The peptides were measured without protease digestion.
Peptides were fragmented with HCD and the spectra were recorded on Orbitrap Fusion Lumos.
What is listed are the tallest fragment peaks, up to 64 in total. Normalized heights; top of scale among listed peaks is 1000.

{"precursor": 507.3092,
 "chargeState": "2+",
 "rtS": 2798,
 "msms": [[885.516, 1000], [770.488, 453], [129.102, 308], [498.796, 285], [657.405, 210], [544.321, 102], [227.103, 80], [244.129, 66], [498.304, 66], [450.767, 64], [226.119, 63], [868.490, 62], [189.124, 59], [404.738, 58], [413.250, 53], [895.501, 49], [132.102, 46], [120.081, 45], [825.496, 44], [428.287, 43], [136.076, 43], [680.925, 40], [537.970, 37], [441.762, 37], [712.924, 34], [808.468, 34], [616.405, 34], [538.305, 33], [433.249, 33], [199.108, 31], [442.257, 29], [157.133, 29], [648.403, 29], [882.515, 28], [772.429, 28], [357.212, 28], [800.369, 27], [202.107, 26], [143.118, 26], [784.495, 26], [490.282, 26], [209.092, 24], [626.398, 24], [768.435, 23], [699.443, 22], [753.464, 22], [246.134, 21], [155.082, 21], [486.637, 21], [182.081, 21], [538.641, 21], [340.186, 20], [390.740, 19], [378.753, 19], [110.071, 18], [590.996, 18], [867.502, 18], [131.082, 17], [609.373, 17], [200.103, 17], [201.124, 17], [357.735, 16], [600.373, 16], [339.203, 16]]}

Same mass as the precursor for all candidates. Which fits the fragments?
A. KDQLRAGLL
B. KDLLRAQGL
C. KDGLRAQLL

Candidate B.

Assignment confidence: 99%
Marked peaks: {"y1": 132.102, "y2": 189.124, "internal AQ": 200.103, "b2-H2O": 226.119, "b2-NH3": 227.103, "b2": 244.129, "b3-H2O": 339.203, "b3-NH3": 340.186, "b3": 357.212, "b7-NH3++": 404.738, "b7++": 413.250, "b8-NH3++": 433.249, "b8++": 441.762, "precursor-H2O++": 498.304, "precursor-NH3++": 498.796, "y5": 544.321, "b5-NH3": 609.373, "b5": 626.398, "y6": 657.405, "y7-NH3": 753.464, "y7": 770.488, "b7-NH3": 808.468, "b7": 825.496, "y8-H2O": 867.502, "y8-NH3": 868.490, "b8": 882.515, "y8": 885.516}